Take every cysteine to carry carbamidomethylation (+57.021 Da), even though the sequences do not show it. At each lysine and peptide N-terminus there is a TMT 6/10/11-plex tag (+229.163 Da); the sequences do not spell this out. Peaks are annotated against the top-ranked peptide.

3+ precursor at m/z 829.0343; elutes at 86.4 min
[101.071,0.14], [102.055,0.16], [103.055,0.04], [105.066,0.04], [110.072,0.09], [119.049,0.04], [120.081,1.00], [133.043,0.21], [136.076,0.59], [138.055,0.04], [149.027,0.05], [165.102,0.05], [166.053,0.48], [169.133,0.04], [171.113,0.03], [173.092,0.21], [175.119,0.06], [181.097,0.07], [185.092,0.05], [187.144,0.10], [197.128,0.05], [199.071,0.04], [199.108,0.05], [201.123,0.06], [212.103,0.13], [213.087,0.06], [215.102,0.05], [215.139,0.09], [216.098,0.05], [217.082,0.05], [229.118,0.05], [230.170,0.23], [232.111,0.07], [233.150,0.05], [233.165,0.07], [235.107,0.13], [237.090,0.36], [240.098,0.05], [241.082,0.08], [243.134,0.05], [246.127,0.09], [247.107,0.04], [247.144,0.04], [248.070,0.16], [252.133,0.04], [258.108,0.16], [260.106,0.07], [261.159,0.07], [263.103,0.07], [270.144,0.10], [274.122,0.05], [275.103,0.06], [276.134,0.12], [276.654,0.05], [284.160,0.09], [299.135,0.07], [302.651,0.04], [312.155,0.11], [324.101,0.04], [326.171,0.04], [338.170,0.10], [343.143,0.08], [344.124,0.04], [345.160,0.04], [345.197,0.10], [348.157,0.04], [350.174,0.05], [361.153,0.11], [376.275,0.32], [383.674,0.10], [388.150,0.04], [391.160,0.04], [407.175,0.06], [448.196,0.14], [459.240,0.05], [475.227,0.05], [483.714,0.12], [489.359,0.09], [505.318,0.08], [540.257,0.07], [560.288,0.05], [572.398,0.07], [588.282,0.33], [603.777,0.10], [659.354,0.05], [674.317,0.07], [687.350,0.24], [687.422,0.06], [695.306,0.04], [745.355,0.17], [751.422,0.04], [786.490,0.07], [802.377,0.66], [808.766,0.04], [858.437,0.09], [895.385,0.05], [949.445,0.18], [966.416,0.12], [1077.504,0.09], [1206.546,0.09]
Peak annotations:
ion	m/z
immonium Q	101.07
immonium E	102.06
immonium F	120.08
immonium C(cam)	133.04
immonium Y	136.08
y1+	166.05
y2-CH4SO+	173.09
whole tag	230.17
y2+	237.09
internal-LSC-H2O	343.14
internal-CIA	345.16
b1+	345.20
y3+	350.17
internal-LSC	361.15
internal-DFQ	391.16
internal-CVF	407.18
b2+	459.24
a3+	560.29
b3+	588.28
a4+	659.35
b4+	687.35
b5+	802.38
b6+	949.45
b7+	1077.50
b8+	1206.55
Interpretation: DNEVDFQEYCVFLSCIAM[+15.9949] (prob. 0.99)
PTMs: oxidation on M18
Chemical formula: C105[13C]4H162N23[15N]O36S3
Calculated monoisotopic mass: 2484.0850 Da
Bond coverage: 11 of 17
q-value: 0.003
Cleavage: one end was not made by the enzyme
Residues whose order the peaks leave open: Y9-C15

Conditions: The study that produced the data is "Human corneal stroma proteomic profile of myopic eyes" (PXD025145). Origin (species): Homo sapiens. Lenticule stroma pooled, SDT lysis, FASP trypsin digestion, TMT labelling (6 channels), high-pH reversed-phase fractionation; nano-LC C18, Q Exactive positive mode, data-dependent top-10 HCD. Recorded for this sample: run type: fraction series; material: corneal stroma tissue (surgical lenticule); clinical group: myopia; tmt channels: low myopia (3 pools) and high myopia (3 pools); fraction: fraction 5. Proteolysis was carried out with trypsin. Fragmentation by HCD; spectra measured on Q Exactive.